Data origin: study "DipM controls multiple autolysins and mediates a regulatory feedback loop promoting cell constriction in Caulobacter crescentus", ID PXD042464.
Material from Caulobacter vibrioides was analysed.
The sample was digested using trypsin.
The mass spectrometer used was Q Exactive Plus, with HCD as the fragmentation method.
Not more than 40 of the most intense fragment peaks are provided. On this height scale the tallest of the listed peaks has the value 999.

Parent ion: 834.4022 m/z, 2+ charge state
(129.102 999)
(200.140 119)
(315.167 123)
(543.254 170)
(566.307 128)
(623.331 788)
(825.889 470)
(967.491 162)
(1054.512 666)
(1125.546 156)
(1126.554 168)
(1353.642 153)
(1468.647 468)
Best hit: AKDNNASC(+57.02)AIGPFFR, 0.99
Mods: carbamidomethylation on C8 | Chemical formula: C72H110N22O22S | Intensity explained: 78% | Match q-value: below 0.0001 | Protein: Fumarylacetoacetate hydrolase family protein (xylX, A0A0H3C4T2) | Protein's organism: Caulobacter vibrioides
Identified fragments:
(129.102 999) unassigned
(200.140 119) b2
(315.167 123) b3
(543.254 170) b5
(566.307 128) y4
(623.331 788) y5
(825.889 470) p-NH3²⁺
(967.491 162) y8
(1054.512 666) y9
(1125.546 156) y10
(1126.554 168) y10 isotope
(1353.642 153) y12
(1468.647 468) y13